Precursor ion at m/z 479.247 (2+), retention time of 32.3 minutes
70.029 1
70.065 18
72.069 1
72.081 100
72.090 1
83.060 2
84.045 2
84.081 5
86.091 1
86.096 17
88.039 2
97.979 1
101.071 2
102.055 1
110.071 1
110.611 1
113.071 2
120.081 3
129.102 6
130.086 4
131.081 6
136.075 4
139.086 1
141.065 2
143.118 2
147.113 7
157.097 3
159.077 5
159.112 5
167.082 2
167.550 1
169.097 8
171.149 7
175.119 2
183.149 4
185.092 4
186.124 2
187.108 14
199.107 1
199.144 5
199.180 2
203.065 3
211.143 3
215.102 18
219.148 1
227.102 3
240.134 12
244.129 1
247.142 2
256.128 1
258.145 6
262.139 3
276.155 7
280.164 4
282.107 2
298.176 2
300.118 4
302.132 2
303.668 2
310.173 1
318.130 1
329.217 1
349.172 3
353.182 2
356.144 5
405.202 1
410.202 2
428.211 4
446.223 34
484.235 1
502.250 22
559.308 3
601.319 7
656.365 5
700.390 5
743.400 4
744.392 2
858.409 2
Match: VDSPLPSDK
Confidence in the match: very high, 99%
Modifications: none | Molecular formula: C41H68N10O16 | Matched intensity: 64% | Protein: Transmembrane protein 115 (TMEM115, Q12893) | Location: 318-326 | Protein's organism: Homo sapiens | Order taken from the database: none
Assignments: 72.081 imm(V); 446.223 y(4); 215.102 b(2); 70.065 imm(P); 86.096 imm(L/I); 187.108 a(2); 147.113 y(1); 129.102 y(1)-H2O; 84.081 imm(K-NH3); 656.365 y(6); 300.118 int(DSP); 183.149 int(PL-CO); 743.400 y(7); 185.092 int(SP); 428.211 y(4)-H2O; 280.164 int(SPL-H2O); 130.086 y(1)-NH3; 559.308 y(5); 349.172 y(3); 157.097 int(SP-CO); 203.065 int(DS); 262.139 y(2); 211.143 int(PL); 88.039 imm(D); 302.132 b(3); 282.107 int(DSP-H2O); 298.176 int(SPL); 858.409 y(8); 167.082 int(SP-H2O); 244.129 y(2)-H2O

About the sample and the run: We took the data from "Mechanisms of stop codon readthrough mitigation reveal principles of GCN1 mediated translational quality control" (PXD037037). Species listed for the study: Caenorhabditis elegans and Homo sapiens. The enzyme used for digestion was trypsin. Instrument: Q Exactive HF (fragmentation by HCD).